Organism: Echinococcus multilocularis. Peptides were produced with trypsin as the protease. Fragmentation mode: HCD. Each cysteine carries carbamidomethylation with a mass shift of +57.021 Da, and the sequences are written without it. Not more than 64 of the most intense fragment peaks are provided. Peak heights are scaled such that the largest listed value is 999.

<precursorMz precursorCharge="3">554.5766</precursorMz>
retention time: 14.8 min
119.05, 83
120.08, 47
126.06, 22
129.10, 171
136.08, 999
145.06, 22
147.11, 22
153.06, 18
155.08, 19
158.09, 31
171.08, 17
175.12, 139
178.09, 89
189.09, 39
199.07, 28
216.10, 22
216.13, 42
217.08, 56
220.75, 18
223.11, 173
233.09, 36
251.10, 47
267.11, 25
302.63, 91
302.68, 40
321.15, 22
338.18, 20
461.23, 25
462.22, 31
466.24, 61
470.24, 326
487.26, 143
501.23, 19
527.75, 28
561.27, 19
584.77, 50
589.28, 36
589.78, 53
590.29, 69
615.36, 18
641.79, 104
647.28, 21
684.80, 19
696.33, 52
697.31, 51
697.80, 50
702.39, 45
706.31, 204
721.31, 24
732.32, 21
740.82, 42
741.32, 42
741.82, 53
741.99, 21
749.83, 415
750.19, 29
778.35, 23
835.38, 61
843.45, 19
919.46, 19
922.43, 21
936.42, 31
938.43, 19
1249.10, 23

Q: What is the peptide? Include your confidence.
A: YSENNDSRTEQYR
Chance of being right: 99%

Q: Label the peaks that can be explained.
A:
136.08,imm. Y
158.09,y1-NH3+
175.12,y1+
189.09,int(SE-CO)
199.07,int(SE-H2O)
217.08,int(SE)
223.11,a2+
233.09,b2-H2O+
251.10,b2+
321.15,y2-NH3+
338.18,y2+
461.23,y7-H2O++
466.24,y3+
470.24,y7++
527.75,y8++
584.77,y9++
641.79,y10++
696.33,y5+
697.31,y11-H2O++
697.80,y11-NH3++
706.31,y11++
740.82,y12-H2O++
741.32,y12-NH3++
741.82,y12-NH3++ isotope
749.83,y12++
922.43,y7-NH3+